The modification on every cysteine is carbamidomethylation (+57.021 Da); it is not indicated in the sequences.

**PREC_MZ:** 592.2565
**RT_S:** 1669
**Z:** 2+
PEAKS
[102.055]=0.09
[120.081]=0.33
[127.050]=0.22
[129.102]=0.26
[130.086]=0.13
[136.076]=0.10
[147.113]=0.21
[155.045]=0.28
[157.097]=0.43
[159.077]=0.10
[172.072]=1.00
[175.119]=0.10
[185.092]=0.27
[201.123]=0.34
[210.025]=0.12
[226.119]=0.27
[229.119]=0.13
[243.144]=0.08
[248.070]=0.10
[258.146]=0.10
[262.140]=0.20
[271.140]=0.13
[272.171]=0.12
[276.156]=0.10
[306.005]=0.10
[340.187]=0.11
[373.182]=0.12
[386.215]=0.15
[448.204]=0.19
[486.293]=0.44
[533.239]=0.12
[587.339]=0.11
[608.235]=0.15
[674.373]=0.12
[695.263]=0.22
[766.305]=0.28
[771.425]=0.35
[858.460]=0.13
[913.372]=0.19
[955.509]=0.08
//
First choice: GNVFASCGEDK
P(correct): 99%
Competing matches: nothing close
Mods: only the fixed ones
Formula: C48H74N14O19S
Intensity explained: 49%
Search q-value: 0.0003
Observed mass: 1182.498 Da
Peak assignments: 172.072 is b2, 120.081 is immonium F, 766.305 is y7, 155.045 is b2-NH3, 129.102 is y1-H2O, 695.263 is y6, 147.113 is y1, 262.140 is y2, 448.204 is y4, 913.372 is y8, 608.235 is y5, 271.140 is b3, 130.086 is y1-NH3, 248.070 is int. SC, 159.077 is int. AS, 102.055 is immonium E, 243.144 is a3

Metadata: The material is from Drosophila melanogaster. Sample conditions: extract: affinity pull-down. The enzyme used for digestion was trypsin. MS2 spectra: HCD, acquired on Q Exactive.